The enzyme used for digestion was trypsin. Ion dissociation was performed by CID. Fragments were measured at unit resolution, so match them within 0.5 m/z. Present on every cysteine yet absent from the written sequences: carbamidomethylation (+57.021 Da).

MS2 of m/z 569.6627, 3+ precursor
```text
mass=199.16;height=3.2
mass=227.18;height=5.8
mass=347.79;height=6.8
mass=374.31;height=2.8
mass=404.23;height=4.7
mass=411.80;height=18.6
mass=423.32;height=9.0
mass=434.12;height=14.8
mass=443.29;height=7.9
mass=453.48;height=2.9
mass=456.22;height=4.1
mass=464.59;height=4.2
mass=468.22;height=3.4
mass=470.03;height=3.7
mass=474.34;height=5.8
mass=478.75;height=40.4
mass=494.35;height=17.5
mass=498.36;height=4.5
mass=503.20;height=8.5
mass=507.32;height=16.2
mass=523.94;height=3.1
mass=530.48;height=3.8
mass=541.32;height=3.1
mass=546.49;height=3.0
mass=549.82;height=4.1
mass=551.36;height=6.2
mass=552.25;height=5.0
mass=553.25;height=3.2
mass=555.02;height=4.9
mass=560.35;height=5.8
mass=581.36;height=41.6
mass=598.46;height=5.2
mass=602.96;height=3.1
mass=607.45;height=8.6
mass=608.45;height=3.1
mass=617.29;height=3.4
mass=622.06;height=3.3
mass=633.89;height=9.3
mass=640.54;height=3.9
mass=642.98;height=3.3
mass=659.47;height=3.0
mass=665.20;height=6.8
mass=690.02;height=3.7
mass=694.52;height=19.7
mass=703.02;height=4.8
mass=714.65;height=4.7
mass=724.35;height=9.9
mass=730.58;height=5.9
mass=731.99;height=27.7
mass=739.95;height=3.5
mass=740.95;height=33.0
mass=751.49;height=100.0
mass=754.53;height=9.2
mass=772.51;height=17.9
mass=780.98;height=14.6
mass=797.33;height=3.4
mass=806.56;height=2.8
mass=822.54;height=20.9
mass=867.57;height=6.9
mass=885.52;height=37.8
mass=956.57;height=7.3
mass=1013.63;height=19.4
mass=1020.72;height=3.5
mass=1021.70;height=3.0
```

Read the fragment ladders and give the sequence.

For the precursor at m/z 569.6627 in charge state 3+, the neutral mass is 1705.966 Da.

We read the y series from the C-terminus, starting from water plus a proton (19.018):
y? 423.32: +404.30 = an unread stretch
y? 494.35: +71.03 = A
y? 581.36: +87.01 = S
y? 694.52: +113.16 = L/I
y? 751.49: +56.97 = G
y? 822.54: +71.05 = A
Last y ion to MH+: 884.43 = an unread stretch

b ions, from the N-terminus, starting at a proton (1.007):
b2 227.18: +226.17 = a gap that fits E + P, or L/I + L/I (order open)
b3 374.31: +147.13 = F
b4 503.20: +128.89 = E
b? 772.51: +269.31 = a gap that fits L/I + R (order open)
b? 885.52: +113.01 = L/I
b? 956.57: +71.05 = A
b? 1013.63: +57.06 = G

Combined: (226.17 Da)FE(269.31 Da)LAGLSA(404.30 Da). These steps give only the mass of each gap. Each L may be isoleucine.

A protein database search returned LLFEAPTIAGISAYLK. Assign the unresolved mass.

- LL: calculated 226.168, observed 226.17
- APT: calculated 269.138, observed 269.31
- YLK: calculated 404.242, observed 404.30
Peptide mass: 1705.965 Da (calculated).

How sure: 99%
Ion assignments: 423.32 y3; 494.35 y4; 581.36 y5; 694.52 y6; 347.79 y6(2+); 751.49 y7; 822.54 y8; 411.80 y8(2+); 602.96 y12(2+); 740.95 y14(2+); 227.18 b2; 374.31 b3; 503.20 b4; 772.51 b7; 885.52 b8; 443.29 b8(2+); 956.57 b9; 478.75 b9(2+); 1013.63 b10; 507.32 b10(2+); 607.45 b12(2+); 642.98 b13(2+); 724.35 b14(2+); 780.98 b15(2+); 731.99 y14-H2O(2+); 754.53 b7-H2O; 867.57 b8-H2O; 633.89 b13-H2O(2+); 199.16 a2